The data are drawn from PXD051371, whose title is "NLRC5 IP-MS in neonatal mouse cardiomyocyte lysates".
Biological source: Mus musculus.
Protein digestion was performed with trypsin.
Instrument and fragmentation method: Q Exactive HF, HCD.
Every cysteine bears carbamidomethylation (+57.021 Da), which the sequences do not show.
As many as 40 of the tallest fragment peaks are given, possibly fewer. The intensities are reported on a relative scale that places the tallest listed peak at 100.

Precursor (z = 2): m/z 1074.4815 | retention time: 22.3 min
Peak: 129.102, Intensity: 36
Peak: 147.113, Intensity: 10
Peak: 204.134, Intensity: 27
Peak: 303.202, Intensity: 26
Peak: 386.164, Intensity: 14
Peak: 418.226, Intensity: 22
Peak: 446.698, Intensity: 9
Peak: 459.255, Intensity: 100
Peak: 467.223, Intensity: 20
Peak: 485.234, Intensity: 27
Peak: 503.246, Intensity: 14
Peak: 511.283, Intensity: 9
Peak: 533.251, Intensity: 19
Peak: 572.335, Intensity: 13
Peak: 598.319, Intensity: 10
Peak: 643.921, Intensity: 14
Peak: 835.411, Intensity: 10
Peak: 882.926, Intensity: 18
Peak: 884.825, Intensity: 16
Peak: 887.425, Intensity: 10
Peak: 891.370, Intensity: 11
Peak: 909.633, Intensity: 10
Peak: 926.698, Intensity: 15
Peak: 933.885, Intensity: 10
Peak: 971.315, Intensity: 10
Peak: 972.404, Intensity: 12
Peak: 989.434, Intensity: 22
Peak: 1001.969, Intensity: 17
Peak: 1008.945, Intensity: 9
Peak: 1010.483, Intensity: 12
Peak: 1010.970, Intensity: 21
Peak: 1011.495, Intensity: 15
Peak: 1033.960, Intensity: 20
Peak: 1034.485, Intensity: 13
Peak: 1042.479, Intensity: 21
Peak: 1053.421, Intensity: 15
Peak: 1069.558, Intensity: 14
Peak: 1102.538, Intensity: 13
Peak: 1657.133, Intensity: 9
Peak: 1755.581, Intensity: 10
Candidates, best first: {"QFRTEM[Oxidation]EDLM[Oxidation]SSKDDVGK": "90%"}
Backbone bonds with an ion: 7 of 17
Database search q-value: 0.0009
Protein's organism: Mus musculus
Neutral mass: 2146.948 Da
Annotation:
m/z 129.102: y1-H2O
m/z 147.113: y1
m/z 204.134: y2
m/z 303.202: y3
m/z 418.226: y4
m/z 533.251: y5
m/z 835.411: y8
m/z 1042.479: precursor-CH4SO²⁺
m/z 1053.421: b8